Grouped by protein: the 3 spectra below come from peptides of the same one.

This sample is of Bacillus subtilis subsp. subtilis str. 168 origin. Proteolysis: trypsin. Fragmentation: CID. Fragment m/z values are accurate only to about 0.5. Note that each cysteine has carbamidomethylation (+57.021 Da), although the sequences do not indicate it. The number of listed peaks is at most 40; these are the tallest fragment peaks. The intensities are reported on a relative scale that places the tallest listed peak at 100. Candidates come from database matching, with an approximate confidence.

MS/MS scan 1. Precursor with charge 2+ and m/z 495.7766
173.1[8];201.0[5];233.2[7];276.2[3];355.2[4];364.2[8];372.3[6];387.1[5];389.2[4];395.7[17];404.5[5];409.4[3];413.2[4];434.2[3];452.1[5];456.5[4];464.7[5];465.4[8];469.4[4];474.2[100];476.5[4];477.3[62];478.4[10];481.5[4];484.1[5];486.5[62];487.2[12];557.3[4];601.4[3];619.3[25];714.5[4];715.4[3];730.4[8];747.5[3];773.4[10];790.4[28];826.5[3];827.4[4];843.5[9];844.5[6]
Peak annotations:
276.2  y2 +EK
389.2  y3 +L
619.3  y5 +ET
790.4  y6 +K[+43.0058]
395.7  y6^2
201.0  b2 +SL
715.4  b6
844.5  b7 +E
601.4  y5-18
773.4  y6-17
355.2  b3-17
484.1  b4-17
826.5  b7-18
827.4  b7-17
173.1  a2
486.5  p-18^2
Potential peptides:
  SLK[+43.0058]ETLEK 90%

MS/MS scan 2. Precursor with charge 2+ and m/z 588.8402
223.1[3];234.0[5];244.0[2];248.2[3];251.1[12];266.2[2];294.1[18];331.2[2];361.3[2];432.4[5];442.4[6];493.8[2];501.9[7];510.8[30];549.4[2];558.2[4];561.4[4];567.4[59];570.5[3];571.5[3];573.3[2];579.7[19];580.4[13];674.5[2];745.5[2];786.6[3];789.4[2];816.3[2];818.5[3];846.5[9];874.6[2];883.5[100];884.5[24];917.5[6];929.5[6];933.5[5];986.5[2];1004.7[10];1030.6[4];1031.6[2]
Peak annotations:
558.2  y5
786.6  y7 +EV
883.5  y8 +P
442.4  y8^2
510.8  y9^2 +H
294.1  b2 +[+43.0058]-LH
818.5  b7
917.5  b8 +V
1030.6  b9 +L
266.2  a2
579.7  p-18^2
884.5  y8+i
1031.6  b9+i
Potential peptides:
  [+43.0058]-LHPEVQAVLK 85%
  something unlisted 15%

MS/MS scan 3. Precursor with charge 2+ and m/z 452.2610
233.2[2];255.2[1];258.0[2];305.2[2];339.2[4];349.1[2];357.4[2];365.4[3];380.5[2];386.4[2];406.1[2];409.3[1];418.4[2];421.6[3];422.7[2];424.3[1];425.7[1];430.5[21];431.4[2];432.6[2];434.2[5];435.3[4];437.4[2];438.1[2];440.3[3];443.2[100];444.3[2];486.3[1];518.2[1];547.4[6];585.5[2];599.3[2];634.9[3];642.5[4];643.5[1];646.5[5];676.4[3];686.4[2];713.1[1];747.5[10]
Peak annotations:
547.4  y5
646.5  y6 +V
747.5  y7 +T
357.4  b3 +[+43.0058]-LTV
686.4  b6 +ELS
339.2  b3-18
443.2  p-18^2
Potential peptides:
  [+43.0058]-LTVELSAK 90%

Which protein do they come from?
Large ribosomal subunit protein bL9 (rplI, P37437).

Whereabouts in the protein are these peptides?
SLKETLEK (67-74), LTVELSAK (75-82), LHPEVQAVLK (133-142).

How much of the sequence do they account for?
Sequence coverage is 17% (26 of 149 residues).